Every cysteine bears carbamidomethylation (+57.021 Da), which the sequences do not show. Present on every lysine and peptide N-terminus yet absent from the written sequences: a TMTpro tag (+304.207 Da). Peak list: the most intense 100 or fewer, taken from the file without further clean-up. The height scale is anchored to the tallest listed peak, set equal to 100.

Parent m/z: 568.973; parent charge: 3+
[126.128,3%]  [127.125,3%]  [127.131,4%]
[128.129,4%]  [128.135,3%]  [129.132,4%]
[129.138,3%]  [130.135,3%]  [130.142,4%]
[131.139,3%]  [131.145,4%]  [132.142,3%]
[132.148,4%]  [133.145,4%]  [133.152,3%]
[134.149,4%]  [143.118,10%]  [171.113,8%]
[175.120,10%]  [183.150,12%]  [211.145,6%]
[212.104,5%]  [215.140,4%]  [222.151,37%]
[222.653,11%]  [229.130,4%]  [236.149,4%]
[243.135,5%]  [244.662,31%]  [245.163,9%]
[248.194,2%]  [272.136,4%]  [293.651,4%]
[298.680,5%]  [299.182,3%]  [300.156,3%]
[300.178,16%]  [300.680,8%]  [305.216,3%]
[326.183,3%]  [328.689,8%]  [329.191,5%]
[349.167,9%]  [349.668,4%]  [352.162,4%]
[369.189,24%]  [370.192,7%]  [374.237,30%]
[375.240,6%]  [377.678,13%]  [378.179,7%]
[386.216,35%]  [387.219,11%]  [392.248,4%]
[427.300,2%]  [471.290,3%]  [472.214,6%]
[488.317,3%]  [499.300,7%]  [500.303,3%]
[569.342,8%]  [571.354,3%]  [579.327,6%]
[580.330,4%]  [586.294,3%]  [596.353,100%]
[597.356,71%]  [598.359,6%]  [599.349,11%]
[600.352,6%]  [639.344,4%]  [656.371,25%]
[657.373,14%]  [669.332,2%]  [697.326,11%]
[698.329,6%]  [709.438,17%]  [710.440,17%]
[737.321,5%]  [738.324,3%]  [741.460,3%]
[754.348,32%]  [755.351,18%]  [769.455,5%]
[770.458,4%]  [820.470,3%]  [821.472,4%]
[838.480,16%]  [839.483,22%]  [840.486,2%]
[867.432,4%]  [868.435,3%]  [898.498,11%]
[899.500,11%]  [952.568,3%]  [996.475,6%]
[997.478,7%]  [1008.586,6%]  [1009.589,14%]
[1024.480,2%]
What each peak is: 126.128: reporter | 127.125: reporter | 127.131: reporter | 128.129: reporter | 128.135: reporter | 129.132: reporter | 129.138: reporter | 130.135: reporter | 130.142: reporter | 131.139: reporter | 131.145: reporter | 132.142: reporter | 132.148: reporter | 133.145: reporter | 133.152: reporter | 134.149: reporter | 143.118: internal GL-CO | 171.113: internal GL | 175.120: y1 | 183.150: internal LP-CO | 211.145: internal LP | 212.104: internal PN | 215.140: internal LE-CO | 243.135: internal LE | 272.136: y2-NH3 | 298.680: y5++ | 299.182: y5++ isotope | 300.156: internal GLE | 305.216: intact tag | 369.189: y3-NH3 | 370.192: y3-NH3 isotope | 386.216: y3 | 387.219: y3 isotope | 471.290: b2-H3PO4 | 472.214: b1 | 499.300: y4 | 500.303: y4 isotope | 579.327: y5-NH3 | 580.330: y5-NH3 isotope | 596.353: y5 | 597.356: y5 isotope | 598.359: y5 2nd isotope | 599.349: b3-H3PO4 | 600.352: b3-H3PO4 isotope | 656.371: b4-H3PO4 | 657.373: b4-H3PO4 isotope | 669.332: a3 | 697.326: b3 | 698.329: b3 isotope | 709.438: y6 | 737.321: b4-NH3 | 738.324: b4-NH3 isotope | 754.348: b4 | 755.351: b4 isotope | 769.455: b5-H3PO4 | 770.458: b5-H3PO4 isotope | 820.470: y7-H2O | 838.480: y7 | 867.432: b5 | 868.435: b5 isotope | 898.498: b6-H3PO4 | 899.500: b6-H3PO4 isotope | 996.475: b6 | 997.478: b6 isotope | 1008.586: y9
Likeliest peptide: S[Phospho]PQGLELPLPNR
Conf.: 99%
Mods: phosphorylation on S1
Elemental formula: C66[13C]7H123N18[15N]2O24P
Monoisotopic mass: 1703.8932 Da
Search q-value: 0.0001

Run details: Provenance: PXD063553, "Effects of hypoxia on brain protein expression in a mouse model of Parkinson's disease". Sampled organism(s): Mus musculus. Recorded for this sample: strain: C57BL/6J; material: substantia nigra; extract: phosphopeptide enrichment (Fe-NTA); method: TMTpro multiplex, Orbitrap LC-MS/MS; mixed conditions: alpha-synuclein monomer or preformed fibril injection, normoxia (21% oxygen) or hypoxia (11% oxygen). The digestion used trypsin. The experiment used HCD for fragmentation.